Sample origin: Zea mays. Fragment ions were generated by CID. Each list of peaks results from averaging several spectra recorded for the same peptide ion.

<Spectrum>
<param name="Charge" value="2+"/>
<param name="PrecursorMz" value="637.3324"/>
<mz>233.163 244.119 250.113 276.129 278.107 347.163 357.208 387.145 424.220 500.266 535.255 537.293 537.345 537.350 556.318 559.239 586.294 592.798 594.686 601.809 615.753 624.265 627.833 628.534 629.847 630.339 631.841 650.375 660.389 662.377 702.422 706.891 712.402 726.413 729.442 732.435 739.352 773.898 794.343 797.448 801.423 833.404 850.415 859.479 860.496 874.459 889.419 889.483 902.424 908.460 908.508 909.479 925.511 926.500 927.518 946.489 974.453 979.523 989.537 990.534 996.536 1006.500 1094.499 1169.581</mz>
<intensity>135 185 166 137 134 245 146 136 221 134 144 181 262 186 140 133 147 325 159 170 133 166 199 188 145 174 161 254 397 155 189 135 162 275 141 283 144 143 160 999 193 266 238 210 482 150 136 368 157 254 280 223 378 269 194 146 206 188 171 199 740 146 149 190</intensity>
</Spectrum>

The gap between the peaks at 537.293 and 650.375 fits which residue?
Between the peaks lies a gap of 113.082, matching leucine or isoleucine (L/I), for which the residue mass is 113.084.

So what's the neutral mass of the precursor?
With 1.00728 as the proton mass, (m/z − 1.00728) × 2 = 1272.650 Da.

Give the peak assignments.
537.293 y4, 650.375 y5 +L, 797.448 y6 +F, 925.511 y7 +Q, 996.536 y8 +A, 278.107 b2 +NY, 624.265 b5 +AQF, 357.208 y3-NH3, 908.460 y7-NH3, 979.523 y8-NH3, 250.113 a2, 347.163 internal AQF, 424.220 internal FLY, 926.500 y7 isotope, 927.518 y7 2nd isotope

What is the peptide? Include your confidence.
NYAQFLYQVK (99%)

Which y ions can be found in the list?
y4, y5, y6, y7 and y8.

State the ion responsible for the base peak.
Peak at m/z 797.448, assigned y6: the last 6 residues (FLYQVK), charge 1+.